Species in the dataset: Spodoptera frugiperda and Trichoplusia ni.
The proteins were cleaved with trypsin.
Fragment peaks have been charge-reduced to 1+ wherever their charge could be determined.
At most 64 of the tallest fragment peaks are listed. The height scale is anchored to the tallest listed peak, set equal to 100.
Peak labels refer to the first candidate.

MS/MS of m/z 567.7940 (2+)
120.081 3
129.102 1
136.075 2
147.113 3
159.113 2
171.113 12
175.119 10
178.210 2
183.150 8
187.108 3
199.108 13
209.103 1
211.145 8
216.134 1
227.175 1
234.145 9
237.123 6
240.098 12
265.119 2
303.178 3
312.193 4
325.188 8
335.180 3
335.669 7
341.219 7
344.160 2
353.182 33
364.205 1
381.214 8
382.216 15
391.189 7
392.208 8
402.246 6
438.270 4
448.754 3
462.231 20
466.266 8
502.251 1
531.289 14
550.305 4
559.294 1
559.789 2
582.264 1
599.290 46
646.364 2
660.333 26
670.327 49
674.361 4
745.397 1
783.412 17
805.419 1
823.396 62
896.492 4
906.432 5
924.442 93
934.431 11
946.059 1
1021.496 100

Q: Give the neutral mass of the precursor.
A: Result 1133.573 Da; calc: (m/z − 1.00728) × 2.

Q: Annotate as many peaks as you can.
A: [(136.075, "Imm-Y"), (171.113, "PT-CO internal"), (175.119, "y1"), (183.150, "a2"), (199.108, "PT internal"), (211.145, "b2"), (237.123, "TY-CO internal"), (265.119, "TY internal"), (303.178, "y2"), (312.193, "b3"), (402.246, "y3"), (502.251, "y8-H2O++"), (531.289, "y4"), (660.333, "y5"), (823.396, "y6"), (906.432, "y7-H2O"), (924.442, "y7"), (1021.496, "y8")]

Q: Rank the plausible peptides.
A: LPTYEEVQR (99%)

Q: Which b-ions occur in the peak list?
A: b2 and b3.

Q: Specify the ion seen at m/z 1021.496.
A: The signal at m/z 1021.496 corresponds to y8, namely the last 8 residues (PTYEEVQR), charge 1+.

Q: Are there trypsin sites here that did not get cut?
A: None present.

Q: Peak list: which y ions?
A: y1, y2, y3, y4, y5, y6, y7 and y8.